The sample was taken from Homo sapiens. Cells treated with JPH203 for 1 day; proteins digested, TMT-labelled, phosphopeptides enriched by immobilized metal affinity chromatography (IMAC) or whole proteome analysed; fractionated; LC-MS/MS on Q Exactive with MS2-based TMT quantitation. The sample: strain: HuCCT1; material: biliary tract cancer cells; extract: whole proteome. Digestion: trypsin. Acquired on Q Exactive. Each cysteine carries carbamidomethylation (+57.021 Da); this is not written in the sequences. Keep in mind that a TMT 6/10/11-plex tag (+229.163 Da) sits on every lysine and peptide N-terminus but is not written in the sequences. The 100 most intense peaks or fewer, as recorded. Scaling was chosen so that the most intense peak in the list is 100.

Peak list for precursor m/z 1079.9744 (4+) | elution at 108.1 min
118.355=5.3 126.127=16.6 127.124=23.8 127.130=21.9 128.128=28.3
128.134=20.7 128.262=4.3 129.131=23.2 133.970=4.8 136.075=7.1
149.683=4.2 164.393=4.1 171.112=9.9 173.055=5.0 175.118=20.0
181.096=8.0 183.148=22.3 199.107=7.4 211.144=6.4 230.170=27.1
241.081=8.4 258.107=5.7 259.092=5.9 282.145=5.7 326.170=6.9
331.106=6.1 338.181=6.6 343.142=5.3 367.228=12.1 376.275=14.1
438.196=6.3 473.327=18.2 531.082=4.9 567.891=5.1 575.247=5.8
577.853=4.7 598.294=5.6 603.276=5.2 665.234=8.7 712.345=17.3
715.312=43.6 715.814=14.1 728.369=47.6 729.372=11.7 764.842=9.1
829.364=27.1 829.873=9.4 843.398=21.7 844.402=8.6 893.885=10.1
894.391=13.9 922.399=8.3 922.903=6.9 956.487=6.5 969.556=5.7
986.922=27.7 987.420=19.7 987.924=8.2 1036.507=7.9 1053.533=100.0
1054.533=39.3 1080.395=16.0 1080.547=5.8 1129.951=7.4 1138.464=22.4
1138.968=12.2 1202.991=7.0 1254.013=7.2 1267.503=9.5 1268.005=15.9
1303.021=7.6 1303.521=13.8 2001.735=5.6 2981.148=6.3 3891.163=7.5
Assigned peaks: 175.118 -> y1 | 338.181 -> y2 | 728.369 -> y5 | 843.398 -> y6 | 956.487 -> y7 | 1053.533 -> y8 | 367.228 -> b1 | 712.345 -> b4 | 715.312 -> b10++ | 764.842 -> b11++ | 829.364 -> b12++ | 893.885 -> b13++ | 922.399 -> b14++ | 986.922 -> b15++ | 1138.464 -> b18++ | 1202.991 -> b19++ | 1267.503 -> b20++ | 1303.021 -> b21++ | 1036.507 -> y8-NH3 | 1129.951 -> b18-NH3++ | 171.112 -> PT-CO internal | 173.055 -> GD internal | 181.096 -> PT-H2O internal | 183.148 -> IP-CO internal | 199.107 -> PT internal | 211.144 -> IP internal | 241.081 -> EE-H2O internal | 259.092 -> EE internal | 326.170 -> PID internal | 603.276 -> PIDYN internal | 136.075 -> imm. Y | 230.170 -> cleaved tag | 126.127 -> reporter ion | 127.124 -> reporter ion | 127.130 -> reporter ion | 128.128 -> reporter ion | 128.134 -> reporter ion | 129.131 -> reporter ion | 715.814 -> b10++ M+1 | 729.372 -> y5 M+1 | 844.402 -> y6 M+1 | 894.391 -> b13++ M+1 | 922.903 -> b14++ M+1 | 987.420 -> b15++ M+1 | 987.924 -> b15++ M+2 | 1054.533 -> y8 M+1 | 1138.968 -> b18++ M+1 | 1268.005 -> b20++ M+1 | 1303.521 -> b21++ M+1
Call: HTEDREEGMDVEEGEMGDEEAPTTCSIPIDYNLYR
Reliability: almost certain
Mods: only the fixed ones | Mass error: +0.3 ppm | Intensity explained: 82% | Cleavages seen: 18 of 34 | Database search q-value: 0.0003 | Source protein: THO complex subunit 1 (THOC1, Q96FV9) | Residues: 202-236 | Protein's organism: Homo sapiens